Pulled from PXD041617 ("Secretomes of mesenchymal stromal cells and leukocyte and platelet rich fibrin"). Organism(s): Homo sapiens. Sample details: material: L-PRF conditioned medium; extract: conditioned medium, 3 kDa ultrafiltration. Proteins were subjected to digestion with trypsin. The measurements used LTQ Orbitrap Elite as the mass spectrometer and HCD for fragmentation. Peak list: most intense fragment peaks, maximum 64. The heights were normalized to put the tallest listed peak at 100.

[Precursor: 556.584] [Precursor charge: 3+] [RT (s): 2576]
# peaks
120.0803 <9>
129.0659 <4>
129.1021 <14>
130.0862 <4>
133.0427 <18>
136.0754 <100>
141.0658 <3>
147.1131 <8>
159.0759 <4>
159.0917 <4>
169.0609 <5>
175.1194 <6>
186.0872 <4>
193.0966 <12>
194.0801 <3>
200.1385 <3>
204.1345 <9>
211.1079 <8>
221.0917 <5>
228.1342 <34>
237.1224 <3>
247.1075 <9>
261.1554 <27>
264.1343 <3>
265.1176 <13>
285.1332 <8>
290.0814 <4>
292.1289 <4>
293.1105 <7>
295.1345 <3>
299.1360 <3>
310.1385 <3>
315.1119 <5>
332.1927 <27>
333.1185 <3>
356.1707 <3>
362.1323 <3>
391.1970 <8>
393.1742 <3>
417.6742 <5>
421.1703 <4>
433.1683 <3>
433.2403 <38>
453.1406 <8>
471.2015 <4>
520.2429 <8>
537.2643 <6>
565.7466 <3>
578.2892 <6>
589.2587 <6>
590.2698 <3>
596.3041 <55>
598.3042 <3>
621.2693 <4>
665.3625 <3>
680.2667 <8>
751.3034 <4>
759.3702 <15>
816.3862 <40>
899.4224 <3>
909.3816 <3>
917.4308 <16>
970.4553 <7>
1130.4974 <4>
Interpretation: VQYEC[Carbamidomethyl]ATGYYTAGGK - high, 99%
Modifications: carbamidomethylation on C5
Bonds covered: 13 of 14
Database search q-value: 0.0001
Protein's organism: Homo sapiens
Observed mass: 1666.730 Da
Matched peaks:
ion	m/z
AG internal	129.0659
y1-H2O	129.1021
y1-NH3	130.0862
Imm-C(cam)	133.0427
Imm-Y	136.0754
TG-H2O internal	141.0658
y1	147.1131
TG internal	159.0759
AGG internal	186.0872
GY-CO internal	193.0966
a2	200.1385
y2	204.1345
b2-NH3	211.1079
GY internal	221.0917
b2	228.1342
YT-CO internal	237.1224
YT-H2O internal	247.1075
y3	261.1554
QY-CO internal	264.1343
YT internal	265.1176
EC[Carbamidomethyl] internal	290.0814
QY internal	292.1289
YE internal	293.1105
y4	332.1927
b3	391.1970
ATGY internal	393.1742
QYE internal	421.1703
y5	433.2403
YEC[Carbamidomethyl] internal	453.1406
b4	520.2429
y11-H2O²⁺	565.7466
y6-H2O	578.2892
y6	596.3041
b5	680.2667
b6	751.3034
y7	759.3702
y8	816.3862
y9-H2O	899.4224
b8	909.3816
y9	917.4308
y10-H2O	970.4553
y11-H2O	1130.4974